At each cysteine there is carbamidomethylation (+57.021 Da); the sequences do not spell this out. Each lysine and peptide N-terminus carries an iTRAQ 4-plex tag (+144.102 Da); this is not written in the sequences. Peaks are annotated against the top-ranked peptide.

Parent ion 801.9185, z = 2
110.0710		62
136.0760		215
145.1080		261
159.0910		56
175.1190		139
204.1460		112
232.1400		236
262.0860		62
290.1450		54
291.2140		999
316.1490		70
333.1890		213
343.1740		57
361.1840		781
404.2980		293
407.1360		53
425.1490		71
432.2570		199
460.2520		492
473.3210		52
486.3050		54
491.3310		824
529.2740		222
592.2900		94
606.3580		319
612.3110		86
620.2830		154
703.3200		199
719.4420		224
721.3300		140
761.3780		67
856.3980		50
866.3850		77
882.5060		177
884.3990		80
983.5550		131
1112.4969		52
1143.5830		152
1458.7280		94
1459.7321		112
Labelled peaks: 291.2140 y(1), 404.2980 y(2), 491.3310 y(3), 606.3580 y(4), 719.4420 y(5), 882.5060 y(6), 983.5550 y(7), 1143.5830 y(8), 232.1400 b(1), 361.1840 b(2), 460.2520 b(3), 620.2830 b(4), 721.3300 b(5), 884.3990 b(6), 1112.4969 b(8), 473.3210 y(3)-H2O, 343.1740 b(2)-H2O, 703.3200 b(5)-H2O, 866.3850 b(6)-H2O, 204.1460 a(1), 333.1890 a(2), 432.2570 a(3), 592.2900 a(4), 856.3980 a(6), 262.0860 int CT, 316.1490 int LDS, 407.1360 int CTY-H2O, 425.1490 int CTY, 136.0760 immonium Y, 145.1080 tag ion
Proposed peptide: SEVCTYLDSLK [99%]
Mods: only the fixed ones | Formula: C64[13C]6H115N15[15N]2O23S | Monoisotopic mass: 1601.8214 Da | Bonds covered: 10 of 10 | Taxon: Mus musculus | Neutral mass: 1601.822 Da | Peptide ends: one end was not made by the enzyme | Order taken from the database: none

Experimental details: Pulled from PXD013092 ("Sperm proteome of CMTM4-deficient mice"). Species: Mus musculus. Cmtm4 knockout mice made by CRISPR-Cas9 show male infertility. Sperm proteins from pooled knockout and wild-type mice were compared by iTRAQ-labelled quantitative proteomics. The sample: material: sperm; itraq mix: Cmtm4 knockout and wild type. The protein sample was treated with trypsin for digestion. Mass spectrometer used: Q Exactive.